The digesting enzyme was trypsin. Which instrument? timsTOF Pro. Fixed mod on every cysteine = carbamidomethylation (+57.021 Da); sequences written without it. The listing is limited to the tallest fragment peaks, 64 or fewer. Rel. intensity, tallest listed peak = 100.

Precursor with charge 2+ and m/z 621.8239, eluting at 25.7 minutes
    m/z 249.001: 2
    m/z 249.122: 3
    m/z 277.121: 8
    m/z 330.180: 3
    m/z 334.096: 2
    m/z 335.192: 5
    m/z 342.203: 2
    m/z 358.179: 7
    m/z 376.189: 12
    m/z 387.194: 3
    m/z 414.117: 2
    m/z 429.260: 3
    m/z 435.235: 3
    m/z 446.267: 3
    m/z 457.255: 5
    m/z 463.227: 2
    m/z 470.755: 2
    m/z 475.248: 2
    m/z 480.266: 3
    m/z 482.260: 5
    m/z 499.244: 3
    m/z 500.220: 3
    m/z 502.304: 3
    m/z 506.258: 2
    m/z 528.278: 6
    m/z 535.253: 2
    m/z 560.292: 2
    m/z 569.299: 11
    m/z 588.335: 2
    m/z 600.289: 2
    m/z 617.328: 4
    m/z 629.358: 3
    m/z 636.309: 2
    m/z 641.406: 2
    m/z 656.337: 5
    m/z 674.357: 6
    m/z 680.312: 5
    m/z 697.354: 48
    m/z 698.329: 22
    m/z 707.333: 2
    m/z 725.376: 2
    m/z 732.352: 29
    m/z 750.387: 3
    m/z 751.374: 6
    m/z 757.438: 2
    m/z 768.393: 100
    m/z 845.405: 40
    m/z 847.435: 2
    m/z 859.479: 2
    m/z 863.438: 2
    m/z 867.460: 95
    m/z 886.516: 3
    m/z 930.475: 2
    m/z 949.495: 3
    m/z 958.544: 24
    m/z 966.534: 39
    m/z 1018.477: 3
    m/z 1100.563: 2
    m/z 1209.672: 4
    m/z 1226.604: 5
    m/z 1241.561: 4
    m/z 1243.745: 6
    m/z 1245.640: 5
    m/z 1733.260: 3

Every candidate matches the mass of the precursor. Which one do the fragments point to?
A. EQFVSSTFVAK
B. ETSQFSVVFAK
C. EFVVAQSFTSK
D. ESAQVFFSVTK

It is C, EFVVAQSFTSK. Matched b and y fragment ions: 0 for A, 0 for B, 11 for C and 0 for D.

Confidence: 99%
Matched peaks: 768.39 is y7, 867.46 is y8, 697.35 is y6, 966.53 is y9, 376.19 is b3, 569.30 is y5, 277.12 is b2, 358.18 is b3-18, 751.37 is y7-17, 528.28 is b5-18, 674.36 is b6, 457.26 is b4-18, 335.19 is y3, 482.26 is y4, 656.34 is b6-18, 949.50 is y9-17, 750.39 is y7-18, 249.12 is a2, 475.25 is b4